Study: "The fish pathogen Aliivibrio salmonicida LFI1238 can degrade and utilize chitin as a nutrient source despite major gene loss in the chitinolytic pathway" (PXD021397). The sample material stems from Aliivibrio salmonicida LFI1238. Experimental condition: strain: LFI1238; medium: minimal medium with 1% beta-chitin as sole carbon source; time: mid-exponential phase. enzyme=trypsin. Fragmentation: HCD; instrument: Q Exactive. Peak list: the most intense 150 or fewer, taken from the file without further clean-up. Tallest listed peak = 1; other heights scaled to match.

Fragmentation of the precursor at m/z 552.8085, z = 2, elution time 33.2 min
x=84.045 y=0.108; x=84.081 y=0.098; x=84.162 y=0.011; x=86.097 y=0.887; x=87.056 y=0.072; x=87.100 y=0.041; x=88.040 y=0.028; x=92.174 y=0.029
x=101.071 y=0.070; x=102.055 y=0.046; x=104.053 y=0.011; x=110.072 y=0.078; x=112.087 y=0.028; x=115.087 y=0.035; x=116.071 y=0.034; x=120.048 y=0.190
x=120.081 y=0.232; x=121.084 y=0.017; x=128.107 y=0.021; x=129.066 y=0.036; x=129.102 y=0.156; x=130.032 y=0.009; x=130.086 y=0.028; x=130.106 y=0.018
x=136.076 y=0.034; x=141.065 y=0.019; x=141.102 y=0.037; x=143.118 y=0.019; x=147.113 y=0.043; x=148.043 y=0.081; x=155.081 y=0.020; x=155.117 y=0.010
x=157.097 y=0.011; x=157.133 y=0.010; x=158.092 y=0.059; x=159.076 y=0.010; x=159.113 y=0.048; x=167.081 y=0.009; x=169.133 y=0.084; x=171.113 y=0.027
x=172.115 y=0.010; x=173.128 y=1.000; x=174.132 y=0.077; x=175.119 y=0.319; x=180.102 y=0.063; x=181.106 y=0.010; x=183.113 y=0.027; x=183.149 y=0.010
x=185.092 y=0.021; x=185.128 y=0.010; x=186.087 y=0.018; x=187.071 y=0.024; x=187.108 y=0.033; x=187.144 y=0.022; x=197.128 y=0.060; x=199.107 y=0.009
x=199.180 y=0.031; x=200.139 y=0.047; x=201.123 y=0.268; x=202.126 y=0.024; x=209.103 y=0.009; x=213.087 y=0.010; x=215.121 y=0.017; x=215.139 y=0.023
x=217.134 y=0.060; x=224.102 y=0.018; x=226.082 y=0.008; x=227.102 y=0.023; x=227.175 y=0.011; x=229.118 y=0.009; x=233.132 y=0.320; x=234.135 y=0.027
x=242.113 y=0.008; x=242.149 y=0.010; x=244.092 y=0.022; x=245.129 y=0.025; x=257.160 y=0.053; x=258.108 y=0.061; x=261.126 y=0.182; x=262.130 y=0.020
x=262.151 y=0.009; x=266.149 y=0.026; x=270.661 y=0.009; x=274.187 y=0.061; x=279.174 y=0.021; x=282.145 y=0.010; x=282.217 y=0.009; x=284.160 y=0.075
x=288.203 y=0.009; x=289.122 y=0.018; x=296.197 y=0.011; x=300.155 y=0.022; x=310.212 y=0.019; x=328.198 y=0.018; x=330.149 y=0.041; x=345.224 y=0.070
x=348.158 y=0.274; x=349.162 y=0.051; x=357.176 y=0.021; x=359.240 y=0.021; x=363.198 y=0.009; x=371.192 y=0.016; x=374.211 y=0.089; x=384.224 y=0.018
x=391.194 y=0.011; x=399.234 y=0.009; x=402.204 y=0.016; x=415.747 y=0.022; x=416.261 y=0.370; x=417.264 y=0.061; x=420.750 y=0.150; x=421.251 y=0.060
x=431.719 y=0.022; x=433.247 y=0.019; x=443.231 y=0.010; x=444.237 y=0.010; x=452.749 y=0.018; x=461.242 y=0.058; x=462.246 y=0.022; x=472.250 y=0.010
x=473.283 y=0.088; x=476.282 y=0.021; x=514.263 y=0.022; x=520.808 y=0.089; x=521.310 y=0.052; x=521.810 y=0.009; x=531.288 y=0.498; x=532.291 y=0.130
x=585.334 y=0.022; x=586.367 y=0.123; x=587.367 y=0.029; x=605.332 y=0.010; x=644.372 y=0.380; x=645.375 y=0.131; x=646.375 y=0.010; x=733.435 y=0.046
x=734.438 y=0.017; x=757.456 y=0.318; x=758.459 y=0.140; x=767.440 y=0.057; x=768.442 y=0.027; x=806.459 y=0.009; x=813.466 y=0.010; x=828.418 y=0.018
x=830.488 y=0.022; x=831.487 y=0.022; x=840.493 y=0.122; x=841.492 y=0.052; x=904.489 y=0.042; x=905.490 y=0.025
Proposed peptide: SLM(+15.99)LIDAAVR (0.99)
Modified residues: oxidation on M3; Molecular formula: C47H85N13O15S; Calculated monoisotopic mass: 1103.6009 Da; Precursor mass error: +1.4 ppm; Bonds covered: 8 of 9; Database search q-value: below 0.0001; Precursor neutral mass: 1103.602 Da
Fragment ions: 86.097: immonium L/I, 87.100: immonium L/I isotope, 88.040: immonium D, 104.053: immonium M, 112.087: immonium R-NH3, 143.118: internal AV-CO, 158.092: y1-NH3, 159.076: internal DA-CO, 171.113: internal AV, 173.128: a2, 174.132: a2 isotope, 175.119: y1, 183.113: b2-H2O, 187.071: internal DA, 199.180: internal LI-CO, 201.123: b2, 202.126: b2 isotope, 227.175: internal LI, 229.118: internal ID, 233.132: internal LM(+15.99)-CO, 234.135: internal LM(+15.99)-CO isotope, 242.149: internal AAV, 257.160: y2-NH3, 258.108: internal DAA, 261.126: internal LM(+15.99), 262.130: internal LM(+15.99) isotope, 266.149: y5++, 274.187: y2, 284.160: b3-CH4SO, 300.155: internal IDA, 328.198: y3-NH3, 330.149: b3-H2O, 345.224: y3, 348.158: b3, 349.162: b3 isotope, 357.176: internal DAAV, 371.192: internal IDAA, 374.211: internal LM(+15.99)L, 399.234: y4-NH3, 416.261: y4, 417.264: y4 isotope, 420.750: y8-CH4SO++, 421.251: y8-CH4SO++ isotope, 433.247: a4, 443.231: b4-H2O, 452.749: y8++, 461.242: b4, 462.246: b4 isotope, 514.263: y5-NH3, 520.808: precursor-CH4SO++, 521.310: precursor-CH4SO++ isotope, 521.810: precursor-CH4SO++ 2nd isotope, 531.288: y5, 532.291: y5 isotope, 644.372: y6, 645.375: y6 isotope, 646.375: y6 2nd isotope, 757.456: y7, 758.459: y7 isotope, 840.493: y8-CH4SO, 841.492: y8-CH4SO isotope, 904.489: y8, 905.490: y8 isotope
Likely co-fragmented peptide: AKGQSLQDPFLNALR/3 at m/z 553.31, with 200.139: b2, 288.203: y2, 359.240: y3, 472.250: b5, 473.283: y4, 585.334: b6, 586.367: y5, 733.435: y6, 828.418: b8, 830.488: y7